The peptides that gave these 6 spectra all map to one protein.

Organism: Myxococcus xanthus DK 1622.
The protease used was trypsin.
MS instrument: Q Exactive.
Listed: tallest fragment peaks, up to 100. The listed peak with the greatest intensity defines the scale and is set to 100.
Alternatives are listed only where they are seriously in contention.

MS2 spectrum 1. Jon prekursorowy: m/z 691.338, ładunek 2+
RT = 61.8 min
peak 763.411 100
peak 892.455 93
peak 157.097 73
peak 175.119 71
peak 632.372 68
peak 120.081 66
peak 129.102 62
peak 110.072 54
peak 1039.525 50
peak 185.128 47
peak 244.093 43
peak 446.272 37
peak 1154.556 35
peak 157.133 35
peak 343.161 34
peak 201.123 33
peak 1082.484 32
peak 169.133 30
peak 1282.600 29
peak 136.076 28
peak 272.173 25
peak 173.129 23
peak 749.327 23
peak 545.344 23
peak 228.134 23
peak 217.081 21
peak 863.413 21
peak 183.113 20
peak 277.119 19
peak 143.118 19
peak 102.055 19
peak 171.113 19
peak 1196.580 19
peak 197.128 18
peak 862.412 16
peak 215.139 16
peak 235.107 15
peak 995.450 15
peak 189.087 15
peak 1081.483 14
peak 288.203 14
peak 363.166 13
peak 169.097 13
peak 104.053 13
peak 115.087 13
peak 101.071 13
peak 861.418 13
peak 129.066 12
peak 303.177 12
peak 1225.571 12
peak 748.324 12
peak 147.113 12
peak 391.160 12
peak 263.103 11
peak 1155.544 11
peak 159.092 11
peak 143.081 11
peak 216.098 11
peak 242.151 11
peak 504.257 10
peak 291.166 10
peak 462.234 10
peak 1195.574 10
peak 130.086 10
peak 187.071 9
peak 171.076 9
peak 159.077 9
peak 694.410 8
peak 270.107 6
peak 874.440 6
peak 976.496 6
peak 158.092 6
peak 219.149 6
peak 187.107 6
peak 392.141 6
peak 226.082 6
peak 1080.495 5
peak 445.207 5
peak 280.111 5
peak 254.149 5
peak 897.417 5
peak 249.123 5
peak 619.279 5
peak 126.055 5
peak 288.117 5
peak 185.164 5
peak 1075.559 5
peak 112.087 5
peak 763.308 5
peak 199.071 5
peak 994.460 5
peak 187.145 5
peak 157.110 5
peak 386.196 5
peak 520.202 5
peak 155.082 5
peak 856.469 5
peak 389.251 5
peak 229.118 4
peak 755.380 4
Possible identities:
1. VGADFEMSVGTIR: fairly confident, 90%
Annotated peaks: 101.071: internal-GA-CO, 102.055: imm E, 104.053: imm M, 112.087: imm R-NH3, 120.081: imm F, 129.066: internal-GA, 129.102: a2, 157.097: b2, 157.110: y1-H2O, 158.092: y1-NH3, 159.077: internal-GT, 169.097: internal-SV-H2O, 175.119: y1, 187.071: internal-AD, 187.107: internal-SV, 187.145: internal-TI-CO, 197.128: internal-TI-H2O, 215.139: internal-TI, 228.134: b3, 235.107: internal-DF-CO, 244.093: internal-GAD, 249.123: internal-FE-CO, 263.103: internal-DF, 277.119: internal-FE, 288.203: y2, 343.161: b4, 389.251: y3, 391.160: internal-GADF, 446.272: y4, 545.344: y5, 632.372: y6, 763.411: y7, 874.440: y8-H2O, 892.455: y8, 1039.525: y9, 1154.556: y10, 1282.600: y12

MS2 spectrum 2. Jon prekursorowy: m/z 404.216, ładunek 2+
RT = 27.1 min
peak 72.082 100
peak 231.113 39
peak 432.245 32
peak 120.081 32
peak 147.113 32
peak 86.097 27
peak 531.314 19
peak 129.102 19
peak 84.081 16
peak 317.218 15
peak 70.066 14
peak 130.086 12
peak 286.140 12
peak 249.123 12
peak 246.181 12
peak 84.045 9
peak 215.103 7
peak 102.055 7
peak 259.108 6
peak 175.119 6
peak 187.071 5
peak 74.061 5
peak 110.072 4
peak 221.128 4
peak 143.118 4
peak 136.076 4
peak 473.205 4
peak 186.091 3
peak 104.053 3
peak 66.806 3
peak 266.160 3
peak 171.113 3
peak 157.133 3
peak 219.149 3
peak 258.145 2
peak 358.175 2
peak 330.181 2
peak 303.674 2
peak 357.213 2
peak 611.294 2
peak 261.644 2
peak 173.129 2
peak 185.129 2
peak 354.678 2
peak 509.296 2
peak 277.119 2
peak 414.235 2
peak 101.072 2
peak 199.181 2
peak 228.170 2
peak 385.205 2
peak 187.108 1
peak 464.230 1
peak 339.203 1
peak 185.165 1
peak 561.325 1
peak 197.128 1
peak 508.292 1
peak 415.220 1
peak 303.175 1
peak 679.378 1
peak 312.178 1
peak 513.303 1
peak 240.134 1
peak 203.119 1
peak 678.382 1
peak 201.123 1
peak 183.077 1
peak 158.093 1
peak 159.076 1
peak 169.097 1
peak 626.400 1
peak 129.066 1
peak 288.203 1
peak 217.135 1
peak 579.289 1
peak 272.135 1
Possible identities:
1. EFVDAVK: confident, 99%
Annotated peaks: 72.082: imm V, 84.045: imm E-H2O, 84.081: imm K-NH3, 102.055: a1, 120.081: imm F, 129.102: y1-H2O, 130.086: y1-NH3, 143.118: internal-AV-CO, 147.113: y1, 159.076: internal-DA-CO, 171.113: internal-AV, 187.071: internal-DA, 187.108: internal-VD-CO, 215.103: internal-VD, 228.170: y2-H2O, 246.181: y2, 249.123: a2, 259.108: b2-H2O, 266.160: y5^2+, 277.119: b2, 286.140: internal-VDA, 317.218: y3, 358.175: b3-H2O, 385.205: internal-VDAV, 414.235: y4-H2O, 415.220: y4-NH3, 432.245: y4, 473.205: b4-H2O, 513.303: y5-H2O, 531.314: y5, 678.382: y6

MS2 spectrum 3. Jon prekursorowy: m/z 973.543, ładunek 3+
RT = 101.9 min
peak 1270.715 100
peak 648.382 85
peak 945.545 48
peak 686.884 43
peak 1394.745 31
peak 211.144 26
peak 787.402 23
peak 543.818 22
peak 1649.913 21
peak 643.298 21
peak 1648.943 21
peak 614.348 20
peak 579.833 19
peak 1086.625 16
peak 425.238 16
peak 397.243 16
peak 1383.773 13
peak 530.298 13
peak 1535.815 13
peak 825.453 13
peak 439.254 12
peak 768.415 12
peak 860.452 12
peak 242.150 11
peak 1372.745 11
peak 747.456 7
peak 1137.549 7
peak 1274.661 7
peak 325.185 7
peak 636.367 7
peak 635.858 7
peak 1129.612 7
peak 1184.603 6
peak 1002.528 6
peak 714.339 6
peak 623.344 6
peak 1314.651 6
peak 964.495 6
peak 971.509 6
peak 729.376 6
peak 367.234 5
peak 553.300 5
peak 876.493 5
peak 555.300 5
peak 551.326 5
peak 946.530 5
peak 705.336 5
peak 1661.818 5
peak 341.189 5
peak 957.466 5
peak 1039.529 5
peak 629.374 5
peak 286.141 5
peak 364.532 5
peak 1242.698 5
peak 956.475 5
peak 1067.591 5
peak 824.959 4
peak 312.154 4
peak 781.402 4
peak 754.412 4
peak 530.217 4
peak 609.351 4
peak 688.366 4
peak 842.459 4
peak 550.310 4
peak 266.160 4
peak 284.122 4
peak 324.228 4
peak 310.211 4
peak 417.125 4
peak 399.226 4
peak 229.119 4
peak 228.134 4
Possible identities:
1. HKGVQPLLDAVVDYLPSPLEVPPIHGK: confident, 99%
Annotated peaks: 211.144: internal-PL, 228.134: internal-VQ, 229.119: internal-LD, 266.160: b2, 286.141: internal-DAV, 324.228: internal-PLL, 325.185: internal-VQP, 341.189: y3, 439.254: internal-PLLD, 530.298: b10^2+, 543.818: y10^2+, 550.310: b5, 551.326: y5, 579.833: b11^2+, 629.374: b12^2+, 635.858: y12^2+, 648.382: y6, 686.884: b13^2+, 747.456: y7, 768.415: b14^2+, 824.959: b15^2+, 876.493: y8, 1086.625: y10, 1270.715: y12, 1372.745: b13, 1383.773: y13, 1535.815: b14

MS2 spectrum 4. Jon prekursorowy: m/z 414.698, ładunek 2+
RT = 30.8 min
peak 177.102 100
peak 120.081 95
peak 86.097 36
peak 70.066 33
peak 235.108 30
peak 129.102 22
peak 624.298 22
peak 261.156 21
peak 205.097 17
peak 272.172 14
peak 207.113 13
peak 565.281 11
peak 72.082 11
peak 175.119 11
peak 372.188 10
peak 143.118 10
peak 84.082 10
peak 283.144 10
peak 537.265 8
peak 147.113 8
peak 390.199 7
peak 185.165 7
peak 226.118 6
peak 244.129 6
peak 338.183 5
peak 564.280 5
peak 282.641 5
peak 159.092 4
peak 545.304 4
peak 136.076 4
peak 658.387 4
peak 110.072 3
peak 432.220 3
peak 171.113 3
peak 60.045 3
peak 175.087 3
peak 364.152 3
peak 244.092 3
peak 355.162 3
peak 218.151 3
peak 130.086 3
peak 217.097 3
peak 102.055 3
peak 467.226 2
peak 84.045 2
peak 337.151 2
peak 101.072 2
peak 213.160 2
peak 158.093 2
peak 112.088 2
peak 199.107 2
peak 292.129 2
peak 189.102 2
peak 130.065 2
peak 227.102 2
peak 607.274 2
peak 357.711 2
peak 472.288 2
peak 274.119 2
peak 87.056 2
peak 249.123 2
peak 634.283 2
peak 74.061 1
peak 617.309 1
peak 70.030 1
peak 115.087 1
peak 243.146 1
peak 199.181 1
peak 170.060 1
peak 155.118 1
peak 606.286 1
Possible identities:
1. GFSFENK: confident, 99%
Annotated peaks: 60.045: imm S, 84.045: imm E-H2O, 84.082: imm K-NH3, 87.056: imm N, 102.055: imm E, 120.081: imm F, 129.102: y1-H2O, 130.086: y1-NH3, 147.113: y1, 177.102: a2, 205.097: b2, 207.113: internal-FS-CO, 217.097: internal-FS-H2O, 235.108: internal-FS, 243.146: y2-H2O, 244.092: internal-EN, 244.129: y2-NH3, 261.156: y2, 274.119: b3-H2O, 292.129: b3, 364.152: internal-SFE, 372.188: y3-H2O, 390.199: y3, 537.265: y4, 606.286: y5-H2O, 607.274: y5-NH3, 624.298: y5

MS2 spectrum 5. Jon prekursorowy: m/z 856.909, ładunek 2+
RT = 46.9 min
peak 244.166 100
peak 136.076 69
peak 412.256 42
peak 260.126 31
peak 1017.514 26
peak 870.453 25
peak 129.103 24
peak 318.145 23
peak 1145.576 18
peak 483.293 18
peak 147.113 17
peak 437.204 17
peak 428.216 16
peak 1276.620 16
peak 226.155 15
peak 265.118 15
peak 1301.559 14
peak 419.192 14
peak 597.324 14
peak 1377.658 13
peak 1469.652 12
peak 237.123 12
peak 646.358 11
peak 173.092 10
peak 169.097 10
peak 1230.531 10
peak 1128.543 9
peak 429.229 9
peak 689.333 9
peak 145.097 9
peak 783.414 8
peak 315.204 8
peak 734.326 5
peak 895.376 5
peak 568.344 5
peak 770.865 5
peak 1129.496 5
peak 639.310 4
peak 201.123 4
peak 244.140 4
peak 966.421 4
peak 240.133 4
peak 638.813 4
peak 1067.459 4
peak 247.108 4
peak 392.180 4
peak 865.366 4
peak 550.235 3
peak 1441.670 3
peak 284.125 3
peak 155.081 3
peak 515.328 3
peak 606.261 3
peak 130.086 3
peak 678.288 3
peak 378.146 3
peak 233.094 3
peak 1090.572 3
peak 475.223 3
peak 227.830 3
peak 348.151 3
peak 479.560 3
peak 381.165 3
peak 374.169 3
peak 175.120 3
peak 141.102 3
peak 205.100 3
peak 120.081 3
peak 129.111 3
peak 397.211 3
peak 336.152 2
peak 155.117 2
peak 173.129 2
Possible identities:
1. ATYTMQFSHYAPAPK: confident, 99%
Annotated peaks: 120.081: imm F, 129.103: y1-H2O, 130.086: y1-NH3, 136.076: imm Y, 141.102: internal-AP-CO, 145.097: a2, 147.113: y1, 155.081: b2-H2O, 169.097: internal-AP, 173.092: b2, 205.100: internal-TM-CO, 226.155: y2-H2O, 233.094: internal-TM, 237.123: internal-TY-CO, 240.133: internal-APA, 244.166: y2, 247.108: internal-TY-H2O, 265.118: internal-TY, 315.204: y3, 318.145: b3-H2O, 336.152: b3, 412.256: y4, 419.192: b4-H2O, 437.204: b4, 483.293: y5, 550.235: b5-H2O, 638.813: y11^2+, 639.310: y11^2+ iso1, 646.358: y6, 678.288: b6-H2O, 689.333: y12^2+, 770.865: y13^2+, 783.414: y7, 870.453: y8, 1017.514: y9, 1067.459: b9, 1128.543: y10-NH3, 1145.576: y10, 1230.531: b10, 1276.620: y11, 1301.559: b11, 1377.658: y12, 1469.652: b13

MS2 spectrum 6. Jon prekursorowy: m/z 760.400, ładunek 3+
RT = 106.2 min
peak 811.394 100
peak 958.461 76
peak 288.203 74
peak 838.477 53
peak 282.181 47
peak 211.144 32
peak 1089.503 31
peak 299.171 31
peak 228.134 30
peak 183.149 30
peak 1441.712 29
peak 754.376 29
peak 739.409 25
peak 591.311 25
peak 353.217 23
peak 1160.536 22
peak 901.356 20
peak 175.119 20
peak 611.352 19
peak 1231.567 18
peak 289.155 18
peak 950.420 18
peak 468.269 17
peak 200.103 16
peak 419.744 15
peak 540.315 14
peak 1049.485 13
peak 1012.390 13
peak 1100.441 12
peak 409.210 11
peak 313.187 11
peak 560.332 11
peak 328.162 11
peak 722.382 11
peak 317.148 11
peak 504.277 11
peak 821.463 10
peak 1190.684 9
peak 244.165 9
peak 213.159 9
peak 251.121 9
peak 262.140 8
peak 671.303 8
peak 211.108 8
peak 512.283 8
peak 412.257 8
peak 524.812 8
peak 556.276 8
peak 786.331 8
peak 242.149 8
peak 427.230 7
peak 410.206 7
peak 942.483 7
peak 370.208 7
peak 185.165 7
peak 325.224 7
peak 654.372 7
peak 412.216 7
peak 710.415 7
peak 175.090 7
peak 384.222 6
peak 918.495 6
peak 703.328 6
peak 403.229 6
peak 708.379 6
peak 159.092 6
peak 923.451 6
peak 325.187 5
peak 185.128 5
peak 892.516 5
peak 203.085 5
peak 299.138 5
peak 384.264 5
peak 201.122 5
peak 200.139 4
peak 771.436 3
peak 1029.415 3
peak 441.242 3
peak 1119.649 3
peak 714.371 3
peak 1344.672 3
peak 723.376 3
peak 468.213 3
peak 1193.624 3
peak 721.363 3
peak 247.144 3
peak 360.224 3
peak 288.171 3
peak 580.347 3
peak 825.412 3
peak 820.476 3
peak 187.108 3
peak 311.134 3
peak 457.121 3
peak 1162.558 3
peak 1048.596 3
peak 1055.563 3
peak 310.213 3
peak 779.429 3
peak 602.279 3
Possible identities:
1. VQAIQAQVPLAAMFGYSTDLR: confident, 99%
Annotated peaks: 175.090: internal-AM-CO, 175.119: y1, 183.149: internal-PL-CO, 185.128: internal-AI, 200.103: internal-QA, 200.139: a2, 203.085: internal-AM, 211.108: b2-NH3, 211.144: internal-PL, 228.134: b2, 242.149: internal-IQ, 282.181: internal-PLA, 288.203: y2, 299.171: b3, 310.213: internal-VPL, 313.187: internal-QAI, 325.187: internal-QVP, 328.162: internal-QAQ, 353.217: internal-PLAA, 384.222: internal-AIQA, 403.229: y3, 412.257: b4, 427.230: internal-QAQV, 441.242: internal-QAIQ, 504.277: y4, 540.315: b5, 591.311: y5, 611.352: b6, 721.363: y13^2+, 722.382: b7-NH3, 739.409: b7, 754.376: y6, 811.394: y7, 820.476: b8-H2O, 838.477: b8, 918.495: b9-NH3, 958.461: y8, 1089.503: y9, 1119.649: b11, 1160.536: y10, 1190.684: b12, 1231.567: y11, 1344.672: y12, 1441.712: y13
Probable second peptide in the scan: SPNIFFEDVMAQDDDFFDK, charge 3, m/z 760.67; its peaks: 262.140: y2, 409.210: y3, 412.216: b4, 556.276: y4, 671.303: y5, 786.331: y6, 901.356: y7, 950.420: b8, 1029.415: y8

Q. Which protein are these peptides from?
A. Elongation factor G 2 (fusA2, Q1D777).

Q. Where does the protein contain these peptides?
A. VGADFEMSVGTIR (144-156), HKGVQPLLDAVVDYLPSPLEVPPIHGK (269-295), GFSFENK (526-532), EFVDAVK (541-547), VQAIQAQVPLAAMFGYSTDLR (645-665), ATYTMQFSHYAPAPK (672-686).

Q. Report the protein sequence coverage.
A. Sequence coverage: 90/691 residues, 13%.